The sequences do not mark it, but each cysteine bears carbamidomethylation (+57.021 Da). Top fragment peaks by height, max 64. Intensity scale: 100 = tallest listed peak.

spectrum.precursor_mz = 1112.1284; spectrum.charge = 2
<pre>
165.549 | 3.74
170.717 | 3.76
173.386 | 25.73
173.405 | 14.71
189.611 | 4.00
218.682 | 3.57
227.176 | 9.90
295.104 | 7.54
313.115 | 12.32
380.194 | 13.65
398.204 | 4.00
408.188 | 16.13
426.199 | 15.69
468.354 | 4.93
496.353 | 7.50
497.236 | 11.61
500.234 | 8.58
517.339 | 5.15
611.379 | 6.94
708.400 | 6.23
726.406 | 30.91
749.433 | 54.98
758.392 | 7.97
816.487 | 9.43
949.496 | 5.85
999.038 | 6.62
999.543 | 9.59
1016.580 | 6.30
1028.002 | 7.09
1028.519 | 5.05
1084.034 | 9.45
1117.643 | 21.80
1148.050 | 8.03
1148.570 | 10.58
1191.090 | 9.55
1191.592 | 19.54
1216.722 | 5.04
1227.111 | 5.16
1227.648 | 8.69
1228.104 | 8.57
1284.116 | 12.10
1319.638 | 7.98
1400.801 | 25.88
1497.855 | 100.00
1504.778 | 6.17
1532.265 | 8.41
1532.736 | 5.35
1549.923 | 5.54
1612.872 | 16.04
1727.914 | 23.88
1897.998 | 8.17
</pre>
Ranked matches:
1. LLVGLDDPPSVTTVADLGSLLK | 99%
PTMs: none | Formula: C100H171N23O33 | Monoisotopic mass: 2222.2410 Da | Matched intensity: 55% | Bonds covered: 10 of 21 | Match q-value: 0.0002 | From protein: S-adenosylmethionine:tRNA ribosyltransferase-isomerase (queA, A0A0D8FXP3) | Observed mass: 2222.242 Da | Order taken from the database: G4-L5, P9-S10, T12-V14, A15-L17, G18-K22
Explained peaks:
b2 227.176
a5 468.354
b5 496.353
y5 517.339
b6 611.379
b7-H2O 708.400
b7 726.406
y15^2+ 749.433
y8 816.487
y19^2+ 949.496
y20^2+ 999.038
y20^2+ M+1 999.543
y11 1117.643
y12 1216.722
y14 1400.801
y15 1497.855
y16 1612.872
y17 1727.914
y19 1897.998

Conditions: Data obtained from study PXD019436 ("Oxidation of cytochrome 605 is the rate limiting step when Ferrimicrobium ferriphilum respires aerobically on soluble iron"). Sample organism: Ferrimicrobium acidiphilum DSM 19497. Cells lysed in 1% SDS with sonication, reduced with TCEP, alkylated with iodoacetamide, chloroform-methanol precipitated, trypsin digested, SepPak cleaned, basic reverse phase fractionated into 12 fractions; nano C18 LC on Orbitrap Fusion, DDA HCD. The sample: run type: fraction series; strain: DSM 19497; material: cells; fraction: basic reverse phase fraction 03. For digestion, trypsin was used. Spectra were acquired by HCD fragmentation; the instrument was Orbitrap Fusion.